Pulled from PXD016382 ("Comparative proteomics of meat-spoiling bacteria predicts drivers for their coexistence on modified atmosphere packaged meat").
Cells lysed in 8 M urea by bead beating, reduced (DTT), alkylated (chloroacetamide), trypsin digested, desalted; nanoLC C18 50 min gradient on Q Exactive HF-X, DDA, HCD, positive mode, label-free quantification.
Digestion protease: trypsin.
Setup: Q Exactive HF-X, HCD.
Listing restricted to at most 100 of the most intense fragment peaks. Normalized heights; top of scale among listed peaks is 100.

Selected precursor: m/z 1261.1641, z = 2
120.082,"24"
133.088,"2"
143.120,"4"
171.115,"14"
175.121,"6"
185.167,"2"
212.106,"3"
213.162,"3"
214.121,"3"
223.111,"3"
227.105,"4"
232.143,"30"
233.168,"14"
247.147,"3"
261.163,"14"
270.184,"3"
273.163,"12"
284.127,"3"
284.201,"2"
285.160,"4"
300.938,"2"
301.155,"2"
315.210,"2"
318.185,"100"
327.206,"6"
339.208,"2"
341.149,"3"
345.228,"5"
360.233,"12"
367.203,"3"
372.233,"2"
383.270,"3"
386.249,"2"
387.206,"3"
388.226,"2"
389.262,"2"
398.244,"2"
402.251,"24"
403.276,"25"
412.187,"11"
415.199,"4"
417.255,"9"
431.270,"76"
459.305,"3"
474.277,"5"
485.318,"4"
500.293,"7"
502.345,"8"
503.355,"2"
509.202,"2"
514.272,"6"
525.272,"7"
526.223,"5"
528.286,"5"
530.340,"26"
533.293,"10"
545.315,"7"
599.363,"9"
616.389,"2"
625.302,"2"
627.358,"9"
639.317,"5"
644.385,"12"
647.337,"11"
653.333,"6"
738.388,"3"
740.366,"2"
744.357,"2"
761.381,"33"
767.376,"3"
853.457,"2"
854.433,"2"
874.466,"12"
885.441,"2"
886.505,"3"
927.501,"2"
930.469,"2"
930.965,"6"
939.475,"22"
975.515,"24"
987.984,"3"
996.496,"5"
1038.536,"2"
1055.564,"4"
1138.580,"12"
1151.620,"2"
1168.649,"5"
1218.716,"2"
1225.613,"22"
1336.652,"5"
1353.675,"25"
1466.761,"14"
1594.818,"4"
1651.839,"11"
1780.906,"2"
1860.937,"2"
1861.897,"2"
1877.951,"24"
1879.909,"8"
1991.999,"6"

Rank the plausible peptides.
AVFIVNPEGQIQSYTINNMGIGR 99%

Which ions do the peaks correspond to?
imm(F) = 120.082, a2 = 143.120, b2 = 171.115, y1 = 175.121, internal-IV-CO = 185.167, internal-NP = 212.106, internal-IV = 213.162, internal-VN = 214.121, internal-PE = 227.105, y2 = 232.143, internal-FI-CO = 233.168, internal-VF = 247.147, internal-FI = 261.163, internal-PEG = 284.127, b3 = 318.185, internal-IVN = 327.206, internal-NPE = 341.149, y3 = 345.228, internal-VFI = 360.233, y4 = 402.251, a4 = 403.276, internal-PEGQ = 412.187, b4 = 431.270, internal-VFIV = 459.305, internal-FIVN = 474.277, a5 = 502.345, internal-PEGQI = 525.272, b5 = 530.340, y5 = 533.293, a6 = 616.389, b6-NH3 = 627.358, b6 = 644.385, y6 = 647.337, internal-PEGQIQ = 653.333, y7-NH3 = 744.357, y7 = 761.381, b8-NH3 = 853.457, y8 = 874.466, b9 = 927.501, y17-H2O^2+ = 930.469, y17-NH3^2+ = 930.965, y17^2+ = 939.475, y9 = 975.515, y18-NH3^2+ = 987.984, y18^2+ = 996.496, b10-NH3 = 1038.536, b10 = 1055.564, y10 = 1138.580, b11-NH3 = 1151.620, b11 = 1168.649, y11 = 1225.613, y12-NH3 = 1336.652, y12 = 1353.675, y13 = 1466.761, y14 = 1594.818, y15 = 1651.839, y17 = 1877.951, y18 = 1991.999

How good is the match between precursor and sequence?
From the calculated m/z, 1261.1470, an error of +13.5 ppm follows.

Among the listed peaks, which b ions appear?
b2, b3, b4, b5, b6, b9, b10 and b11.